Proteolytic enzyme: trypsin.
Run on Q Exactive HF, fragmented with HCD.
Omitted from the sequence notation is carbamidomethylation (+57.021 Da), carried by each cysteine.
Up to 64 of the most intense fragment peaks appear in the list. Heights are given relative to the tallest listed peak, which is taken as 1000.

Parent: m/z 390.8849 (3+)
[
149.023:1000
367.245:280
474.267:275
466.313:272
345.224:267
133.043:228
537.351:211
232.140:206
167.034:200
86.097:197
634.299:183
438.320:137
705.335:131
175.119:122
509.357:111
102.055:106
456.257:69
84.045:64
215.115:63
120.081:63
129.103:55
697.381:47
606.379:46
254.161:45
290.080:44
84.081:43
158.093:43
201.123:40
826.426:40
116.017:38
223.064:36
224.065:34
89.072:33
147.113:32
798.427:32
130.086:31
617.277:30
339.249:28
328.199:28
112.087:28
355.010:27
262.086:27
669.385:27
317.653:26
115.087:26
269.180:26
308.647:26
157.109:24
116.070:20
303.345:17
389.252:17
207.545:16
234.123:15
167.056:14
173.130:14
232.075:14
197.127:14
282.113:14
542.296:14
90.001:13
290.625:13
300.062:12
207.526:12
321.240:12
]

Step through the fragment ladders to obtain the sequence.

Precursor m/z = 390.8849, charge = 3+, neutral mass = 1169.633 Da.

y series, reading in from the C-terminus, initial value water plus a proton (19.018):
y1 175.119: +156.101 = R
y2 232.140: +57.021 = G
y3 345.224: +113.084 = L/I
y4 474.267: +129.043 = E
y5 634.299: +160.032 = C(+57.02)
y6 705.335: +71.036 = A
Spacing between the final y ion and MH+: 465.31 = a gap, left open

Starting from a proton (1.007), the b series reads from the N-terminus:
b2 254.161: +253.154 = a gap, perhaps P + R
b3 367.245: +113.084 = L/I
b4 466.313: +99.068 = V
b5 537.351: +71.038 = A
b6 697.381: +160.030 = C(+57.02)
b7 826.426: +129.045 = E
The last b ion falls 326.20 short of MH+ minus water, which corresponds to a gap, left open

Sequence with mass gaps: (253.154 Da)LVACELGR. Read L as L or I.

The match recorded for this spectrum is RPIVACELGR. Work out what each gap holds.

RP accounts for the 253.154 gap (calc. 253.154).
Its calculated mass is 1169.634 Da, and the precursor gives 1169.633.

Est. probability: 0.99
Peaks accounted for: 175.119 [y1] | 232.140 [y2] | 345.224 [y3] | 474.267 [y4] | 634.299 [y5] | 317.653 [y5^2] | 705.335 [y6] | 254.161 [b2] | 367.245 [b3] | 466.313 [b4] | 537.351 [b5] | 269.180 [b5^2] | 697.381 [b6] | 826.426 [b7] | 157.109 [y1-18] | 158.093 [y1-17] | 215.115 [y2-17] | 328.199 [y3-17] | 456.257 [y4-18] | 617.277 [y5-17] | 308.647 [y5-18^2] | 339.249 [a3] | 438.320 [a4] | 509.357 [a5] | 669.385 [a6] | 798.427 [a7] | 232.075 [internal AC] | 262.086 [internal CE-28] | 290.080 [internal CE] | 84.045 [immonium E-18] | 86.097 [immonium L/I] | 102.055 [immonium E] | 112.087 [immonium R-17] | 133.043 [immonium C(cam)]